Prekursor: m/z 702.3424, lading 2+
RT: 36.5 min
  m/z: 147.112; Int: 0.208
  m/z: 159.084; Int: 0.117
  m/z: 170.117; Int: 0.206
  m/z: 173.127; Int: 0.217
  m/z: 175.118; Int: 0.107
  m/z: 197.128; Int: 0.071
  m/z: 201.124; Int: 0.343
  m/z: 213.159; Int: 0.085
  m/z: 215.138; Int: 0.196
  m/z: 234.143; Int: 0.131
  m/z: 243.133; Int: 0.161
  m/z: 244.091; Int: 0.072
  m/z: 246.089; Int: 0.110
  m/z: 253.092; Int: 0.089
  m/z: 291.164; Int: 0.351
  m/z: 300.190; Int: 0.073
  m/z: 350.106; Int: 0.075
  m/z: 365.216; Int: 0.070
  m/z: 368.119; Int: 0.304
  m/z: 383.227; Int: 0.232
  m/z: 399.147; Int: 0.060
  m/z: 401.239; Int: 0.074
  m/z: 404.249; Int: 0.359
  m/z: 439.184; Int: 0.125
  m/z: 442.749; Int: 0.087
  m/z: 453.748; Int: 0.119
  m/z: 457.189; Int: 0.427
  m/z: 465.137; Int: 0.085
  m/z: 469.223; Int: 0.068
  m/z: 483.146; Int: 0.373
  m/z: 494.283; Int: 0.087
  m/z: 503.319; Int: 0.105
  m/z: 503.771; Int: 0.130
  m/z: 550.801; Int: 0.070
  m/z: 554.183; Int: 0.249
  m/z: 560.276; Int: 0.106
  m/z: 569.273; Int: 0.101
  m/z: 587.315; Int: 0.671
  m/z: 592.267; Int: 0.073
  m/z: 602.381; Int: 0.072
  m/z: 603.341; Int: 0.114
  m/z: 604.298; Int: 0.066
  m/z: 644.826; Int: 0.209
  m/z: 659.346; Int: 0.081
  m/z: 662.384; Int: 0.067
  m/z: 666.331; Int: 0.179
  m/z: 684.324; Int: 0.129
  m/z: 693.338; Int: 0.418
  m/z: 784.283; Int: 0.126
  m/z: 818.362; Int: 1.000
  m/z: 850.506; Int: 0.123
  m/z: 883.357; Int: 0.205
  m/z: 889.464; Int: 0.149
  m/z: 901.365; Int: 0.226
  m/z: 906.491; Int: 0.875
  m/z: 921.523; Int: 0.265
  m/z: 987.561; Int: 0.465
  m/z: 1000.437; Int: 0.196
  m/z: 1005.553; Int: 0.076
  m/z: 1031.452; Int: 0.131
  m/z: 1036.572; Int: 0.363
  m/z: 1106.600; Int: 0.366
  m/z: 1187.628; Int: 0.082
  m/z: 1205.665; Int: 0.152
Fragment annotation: {"147.112": "y_1", "173.127": "int. TV-CO", "201.124": "int. TV", "213.159": "int. VI", "234.143": "y_2", "253.092": "int. DH", "291.164": "y_3", "300.190": "int. TVV", "350.106": "b_3-H2O", "368.119": "b_3", "404.249": "y_4", "465.137": "b_4-H2O", "483.146": "b_4", "503.319": "y_5", "554.183": "b_5", "587.315": "y_11++", "602.381": "y_6", "644.826": "y_12++", "693.338": "p-H2O++", "784.283": "b_7-H2O", "850.506": "y_8", "883.357": "b_8-H2O", "901.365": "b_8", "921.523": "y_9", "1000.437": "b_9", "1036.572": "y_10"}
Ranking:
  DDHDAFTVVIGSK: 0.99
Mods: none; Chemical formula: C61H94N16O22; Monoisotopic mass: 1402.6729 Da; Error: -1.9 ppm; Intensity explained: 47%; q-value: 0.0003; Neutral mass: 1402.670 Da; Order not fixed by the main ion series: F6-T7

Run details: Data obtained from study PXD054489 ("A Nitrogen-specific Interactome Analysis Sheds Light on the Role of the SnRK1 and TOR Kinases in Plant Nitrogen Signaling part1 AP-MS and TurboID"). Taxonomy: Arabidopsis thaliana. Sample conditions: strain: PSB-D cell culture; material: cell suspension culture cells. Peptides were produced with trypsin as the protease. Instrument: Q Exactive.